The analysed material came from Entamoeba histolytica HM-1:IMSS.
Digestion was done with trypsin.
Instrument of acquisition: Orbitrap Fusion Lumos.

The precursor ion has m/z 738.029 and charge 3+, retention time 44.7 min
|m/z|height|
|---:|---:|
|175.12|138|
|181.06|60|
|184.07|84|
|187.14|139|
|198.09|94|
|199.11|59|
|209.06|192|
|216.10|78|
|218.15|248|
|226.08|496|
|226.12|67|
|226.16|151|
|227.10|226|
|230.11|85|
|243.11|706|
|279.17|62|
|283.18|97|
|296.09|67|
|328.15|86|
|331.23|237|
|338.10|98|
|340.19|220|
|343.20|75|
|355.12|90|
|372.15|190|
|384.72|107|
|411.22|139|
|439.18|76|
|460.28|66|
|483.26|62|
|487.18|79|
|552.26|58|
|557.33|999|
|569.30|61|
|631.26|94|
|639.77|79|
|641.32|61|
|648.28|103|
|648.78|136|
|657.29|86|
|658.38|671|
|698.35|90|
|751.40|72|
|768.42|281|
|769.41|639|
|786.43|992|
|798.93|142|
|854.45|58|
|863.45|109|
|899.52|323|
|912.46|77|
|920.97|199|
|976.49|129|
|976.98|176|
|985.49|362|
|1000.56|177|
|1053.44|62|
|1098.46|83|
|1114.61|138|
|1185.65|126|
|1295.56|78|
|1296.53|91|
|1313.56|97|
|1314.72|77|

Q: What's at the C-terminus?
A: Lysine, symbol K.

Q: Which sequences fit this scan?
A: NQEDEGPKEANTIQTPELAK 99%

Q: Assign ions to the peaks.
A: 218.15 y2; 331.23 y3; 460.28 y4; 557.33 y5; 279.17 y5(2+); 658.38 y6; 786.43 y7; 899.52 y8; 1000.56 y9; 1114.61 y10; 1185.65 y11; 798.93 y15(2+); 863.45 y16(2+); 920.97 y17(2+); 985.49 y18(2+); 243.11 b2; 372.15 b3; 487.18 b4; 1098.46 b10; 1313.56 b12; 657.29 b12(2+); 768.42 y7-H2O; 769.41 y7-NH3; 384.72 y7-H2O(2+); 854.45 y16-H2O(2+); 912.46 y17-NH3(2+); 976.49 y18-H2O(2+); 976.98 y18-NH3(2+); 226.08 b2-NH3; 355.12 b3-NH3; 1296.53 b12-NH3; 648.28 b12-H2O(2+); 648.78 b12-NH3(2+); 198.09 internal NT-H2O; 199.11 internal TP; 216.10 internal NT; 226.16 internal PK; 227.10 internal PE; 230.11 internal QT; 283.18 internal GPK; 328.15 internal TPE; 340.19 internal PEL; 343.20 internal TIQ; 411.22 internal PELA; 641.32 internal PKEANT

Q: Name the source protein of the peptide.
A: proton-translocating NAD(P)(+) transhydrogenase (EHI_055400, B1N4I3), residues 362 to 381 (not unique: other genes encoding it, 1).